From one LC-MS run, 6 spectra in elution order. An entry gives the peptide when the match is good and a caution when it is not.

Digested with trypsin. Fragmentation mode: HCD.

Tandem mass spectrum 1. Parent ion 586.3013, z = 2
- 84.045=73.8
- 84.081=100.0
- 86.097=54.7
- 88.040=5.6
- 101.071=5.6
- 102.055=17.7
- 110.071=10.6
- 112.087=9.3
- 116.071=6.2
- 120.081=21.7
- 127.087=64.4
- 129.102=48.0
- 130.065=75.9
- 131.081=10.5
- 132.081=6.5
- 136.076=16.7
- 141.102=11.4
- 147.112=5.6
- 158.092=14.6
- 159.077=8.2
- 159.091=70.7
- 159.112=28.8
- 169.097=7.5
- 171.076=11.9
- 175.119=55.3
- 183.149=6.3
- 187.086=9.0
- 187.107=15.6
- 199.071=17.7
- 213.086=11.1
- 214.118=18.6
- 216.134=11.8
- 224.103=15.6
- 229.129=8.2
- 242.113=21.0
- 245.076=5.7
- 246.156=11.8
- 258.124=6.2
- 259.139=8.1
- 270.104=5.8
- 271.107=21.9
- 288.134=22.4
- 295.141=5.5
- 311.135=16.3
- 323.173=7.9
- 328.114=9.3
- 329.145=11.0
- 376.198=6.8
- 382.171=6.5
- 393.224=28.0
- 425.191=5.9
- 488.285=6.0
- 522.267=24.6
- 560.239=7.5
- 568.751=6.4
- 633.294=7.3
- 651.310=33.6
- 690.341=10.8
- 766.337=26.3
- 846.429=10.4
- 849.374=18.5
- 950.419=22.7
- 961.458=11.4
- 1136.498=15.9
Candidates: {"LPDGVSDEALR": "good, 90%"}
Calculated mass: 1170.5881 Da | Matched intensity: 22% | Backbone bonds with an ion: 5 of 10
Peak annotations: immonium E-H2O = 84.045, y1 = 175.119, immonium L/I = 86.097, immonium E = 102.055, y1-NH3 = 158.092, y9 = 961.458, y6 = 690.341, y8 = 846.429, immonium R-NH3 = 112.087, a2 = 183.149, y4 = 488.285, immonium D = 88.040

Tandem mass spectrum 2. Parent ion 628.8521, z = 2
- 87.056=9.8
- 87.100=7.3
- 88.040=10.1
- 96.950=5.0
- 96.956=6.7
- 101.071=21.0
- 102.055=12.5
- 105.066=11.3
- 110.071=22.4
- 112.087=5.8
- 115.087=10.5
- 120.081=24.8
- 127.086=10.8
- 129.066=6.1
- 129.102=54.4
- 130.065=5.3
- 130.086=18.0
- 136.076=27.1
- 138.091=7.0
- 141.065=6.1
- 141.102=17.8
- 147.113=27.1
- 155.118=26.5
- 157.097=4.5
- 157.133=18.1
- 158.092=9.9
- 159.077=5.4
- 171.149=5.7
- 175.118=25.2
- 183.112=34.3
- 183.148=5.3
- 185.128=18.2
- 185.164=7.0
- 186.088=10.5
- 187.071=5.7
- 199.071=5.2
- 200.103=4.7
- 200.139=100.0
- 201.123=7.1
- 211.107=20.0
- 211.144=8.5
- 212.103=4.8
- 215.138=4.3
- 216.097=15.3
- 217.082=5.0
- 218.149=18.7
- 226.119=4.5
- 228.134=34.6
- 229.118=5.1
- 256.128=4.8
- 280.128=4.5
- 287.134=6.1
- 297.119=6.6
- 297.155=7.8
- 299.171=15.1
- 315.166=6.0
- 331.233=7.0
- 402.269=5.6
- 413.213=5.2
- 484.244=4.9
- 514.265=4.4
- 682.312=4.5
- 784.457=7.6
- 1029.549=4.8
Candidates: {"NLSQANLNALAK": "firm, 99%"}
Calculated mass: 1255.6884 Da | Matched intensity: 44% | Backbone bonds with an ion: 7 of 11
Peak annotations: a2 = 200.139, y1-H2O = 129.102, b2 = 228.134, y1 = 147.113, immonium Q = 101.071, b2-NH3 = 211.107, y2 = 218.149, y1-NH3 = 130.086, int. ANL = 299.171, a1 = 87.056, b3-H2O = 297.155, y2-NH3 = 201.123, y3 = 331.233, int. SQA = 287.134, b3 = 315.166, y4 = 402.269, int. ANLN = 413.213, b5 = 514.265

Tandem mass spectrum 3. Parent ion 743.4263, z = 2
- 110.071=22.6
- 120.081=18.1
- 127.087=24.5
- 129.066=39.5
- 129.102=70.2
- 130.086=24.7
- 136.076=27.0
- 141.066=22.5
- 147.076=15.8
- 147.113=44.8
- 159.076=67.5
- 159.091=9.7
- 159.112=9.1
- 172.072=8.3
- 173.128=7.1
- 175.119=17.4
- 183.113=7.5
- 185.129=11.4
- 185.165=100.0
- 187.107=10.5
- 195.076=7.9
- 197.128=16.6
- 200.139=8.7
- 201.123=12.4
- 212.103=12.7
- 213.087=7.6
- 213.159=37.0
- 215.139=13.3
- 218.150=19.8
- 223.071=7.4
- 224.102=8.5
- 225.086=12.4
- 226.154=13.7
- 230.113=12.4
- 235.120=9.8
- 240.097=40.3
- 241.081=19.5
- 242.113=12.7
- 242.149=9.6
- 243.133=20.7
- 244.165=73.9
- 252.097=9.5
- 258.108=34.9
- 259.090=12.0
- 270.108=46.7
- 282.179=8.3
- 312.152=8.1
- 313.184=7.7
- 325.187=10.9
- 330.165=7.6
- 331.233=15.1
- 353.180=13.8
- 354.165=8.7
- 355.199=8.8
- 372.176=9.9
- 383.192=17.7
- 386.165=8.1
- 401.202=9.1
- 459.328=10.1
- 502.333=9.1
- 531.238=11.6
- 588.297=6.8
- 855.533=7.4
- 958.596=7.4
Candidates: {"IVSSTGALALSEIPK": "tentative, 60%"}
Peak annotations: a2 = 185.165, y2 = 244.165, y1-H2O = 129.102, y1 = 147.113, b2 = 213.159, y1-NH3 = 130.086, y2-H2O = 226.154, int. TGA-H2O = 212.103, int. TGA = 230.113, int. GAL = 242.149, int. ALSE = 401.202, b3-H2O = 282.179, int. GALA = 313.184, int. LSE = 330.165

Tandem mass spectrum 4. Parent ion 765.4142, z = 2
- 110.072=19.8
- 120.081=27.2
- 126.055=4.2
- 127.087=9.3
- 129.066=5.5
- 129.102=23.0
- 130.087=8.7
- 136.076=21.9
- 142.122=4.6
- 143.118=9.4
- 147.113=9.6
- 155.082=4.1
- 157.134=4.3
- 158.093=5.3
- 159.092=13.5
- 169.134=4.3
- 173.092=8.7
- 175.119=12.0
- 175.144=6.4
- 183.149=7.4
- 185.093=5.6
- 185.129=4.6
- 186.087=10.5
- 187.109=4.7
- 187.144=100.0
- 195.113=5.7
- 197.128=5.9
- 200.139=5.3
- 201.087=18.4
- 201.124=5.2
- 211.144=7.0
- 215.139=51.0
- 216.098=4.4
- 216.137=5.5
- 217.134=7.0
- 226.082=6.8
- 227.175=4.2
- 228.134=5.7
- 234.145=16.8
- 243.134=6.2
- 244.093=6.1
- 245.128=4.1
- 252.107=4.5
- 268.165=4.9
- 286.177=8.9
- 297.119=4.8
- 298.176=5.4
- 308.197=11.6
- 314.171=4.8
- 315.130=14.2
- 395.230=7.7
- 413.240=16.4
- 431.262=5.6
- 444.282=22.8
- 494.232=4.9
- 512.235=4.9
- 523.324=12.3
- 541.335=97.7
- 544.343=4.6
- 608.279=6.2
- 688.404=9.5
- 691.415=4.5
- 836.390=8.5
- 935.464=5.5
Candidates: {"TLAENAELFPPLSK": "firm, 99%"}
Calculated mass: 1528.8137 Da | Matched intensity: 74% | Backbone bonds with an ion: 7 of 13
Peak annotations: a2 = 187.144, y5 = 541.335, b2 = 215.139, immonium F = 120.081, y1-H2O = 129.102, y4 = 444.282, int. AE = 201.087, y2 = 234.145, int. AEN = 315.130, y5-H2O = 523.324, int. PPL = 308.197, int. NA = 186.087, y1 = 147.113, y6 = 688.404, b3 = 286.177, int. AE-CO = 173.092, y1-NH3 = 130.087, int. PPLS = 395.230, int. PL-CO = 183.149, int. FP-CO = 217.134, int. PL = 211.144, int. EN-H2O = 226.082, int. EL = 243.134, int. EN = 244.093, b2-H2O = 197.128, int. PP = 195.113, y2-H2O = 216.137, int. PLS = 298.176, int. NA-CO = 158.093, int. LS = 201.124, b3-H2O = 268.165, b5-NH3 = 512.235, int. AEN-H2O = 297.119, int. LAE = 314.171, int. LA = 185.129, int. EN-CO = 216.098, int. LA-CO = 157.134, int. FP = 245.128

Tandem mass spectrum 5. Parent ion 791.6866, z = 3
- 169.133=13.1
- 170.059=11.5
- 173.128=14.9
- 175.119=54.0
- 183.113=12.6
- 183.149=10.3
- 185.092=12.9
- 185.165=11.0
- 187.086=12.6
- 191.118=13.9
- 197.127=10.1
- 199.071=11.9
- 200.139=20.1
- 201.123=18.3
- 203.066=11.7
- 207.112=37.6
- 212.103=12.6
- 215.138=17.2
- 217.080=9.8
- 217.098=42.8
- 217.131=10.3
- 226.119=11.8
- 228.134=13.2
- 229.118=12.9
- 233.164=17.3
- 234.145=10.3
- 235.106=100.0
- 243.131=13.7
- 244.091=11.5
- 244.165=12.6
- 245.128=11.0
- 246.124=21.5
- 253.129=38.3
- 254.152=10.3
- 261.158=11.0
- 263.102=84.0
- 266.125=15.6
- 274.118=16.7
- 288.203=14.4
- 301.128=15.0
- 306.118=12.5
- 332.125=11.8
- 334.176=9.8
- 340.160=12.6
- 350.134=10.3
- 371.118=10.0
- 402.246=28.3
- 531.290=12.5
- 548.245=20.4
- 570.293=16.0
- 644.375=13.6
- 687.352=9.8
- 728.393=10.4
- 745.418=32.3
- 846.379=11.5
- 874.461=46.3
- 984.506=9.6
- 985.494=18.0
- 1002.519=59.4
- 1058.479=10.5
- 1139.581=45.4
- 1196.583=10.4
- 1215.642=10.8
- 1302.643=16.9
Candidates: {"FDFSWGDSEYHQETLENLR": "firm, 98%"}
Calculated mass: 2372.0346 Da | Matched intensity: 60% | Backbone bonds with an ion: 11 of 18
Peak annotations: a2 = 235.106, b2 = 263.102, y8 = 1002.519, y1 = 175.119, y7 = 874.461, y9 = 1139.581, y6 = 745.418, y3 = 402.246, int. SW-CO = 246.124, int. NL-CO = 200.139, y8-NH3 = 985.494, int. TL = 215.138, y10 = 1302.643, int. SW = 274.118, y9^2+ = 570.293, int. HQ = 266.125, int. YH = 301.128, y2 = 288.203, y5 = 644.375, int. NL = 228.134, y4 = 531.290, int. SE-H2O = 199.071, int. DFS-H2O = 332.125, int. DS = 203.066, int. EN = 244.091, y6-NH3 = 728.393, int. DFS = 350.134, int. TL-H2O = 197.127, int. SE = 217.080, y8-H2O = 984.506

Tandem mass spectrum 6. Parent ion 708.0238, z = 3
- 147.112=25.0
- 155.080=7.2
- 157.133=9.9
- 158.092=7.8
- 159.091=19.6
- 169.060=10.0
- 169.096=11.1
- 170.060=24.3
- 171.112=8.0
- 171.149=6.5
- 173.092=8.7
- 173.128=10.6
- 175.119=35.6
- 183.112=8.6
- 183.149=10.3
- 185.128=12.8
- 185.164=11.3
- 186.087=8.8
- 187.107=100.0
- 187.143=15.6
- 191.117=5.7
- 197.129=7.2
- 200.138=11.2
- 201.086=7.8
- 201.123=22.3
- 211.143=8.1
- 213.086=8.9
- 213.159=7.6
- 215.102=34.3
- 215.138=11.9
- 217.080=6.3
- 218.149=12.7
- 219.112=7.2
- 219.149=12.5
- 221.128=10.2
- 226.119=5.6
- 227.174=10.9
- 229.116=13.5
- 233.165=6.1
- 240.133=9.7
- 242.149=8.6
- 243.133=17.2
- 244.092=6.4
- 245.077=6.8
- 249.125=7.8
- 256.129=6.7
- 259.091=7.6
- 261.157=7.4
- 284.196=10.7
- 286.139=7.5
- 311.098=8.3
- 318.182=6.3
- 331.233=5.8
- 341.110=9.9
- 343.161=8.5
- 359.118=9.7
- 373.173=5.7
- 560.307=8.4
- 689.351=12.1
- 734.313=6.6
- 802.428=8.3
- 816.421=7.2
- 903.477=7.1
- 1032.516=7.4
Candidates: {"DVLDGSSVAFVETLENDLAK": "good, 90%"}
Calculated mass: 2121.0477 Da | Matched intensity: 39% | Backbone bonds with an ion: 9 of 19
Peak annotations: a2 = 187.107, b2 = 215.102, y1 = 147.112, y2-NH3 = 201.123, y2 = 218.149, y6 = 689.351, y2-H2O = 200.138, int. END-H2O = 341.110, int. END = 359.118, int. NDL = 343.161, y5 = 560.307, y7 = 802.428, int. LDG = 286.139, y9 = 1032.516, y8 = 903.477, int. VAF = 318.182, y3 = 331.233, int. LDGS = 373.173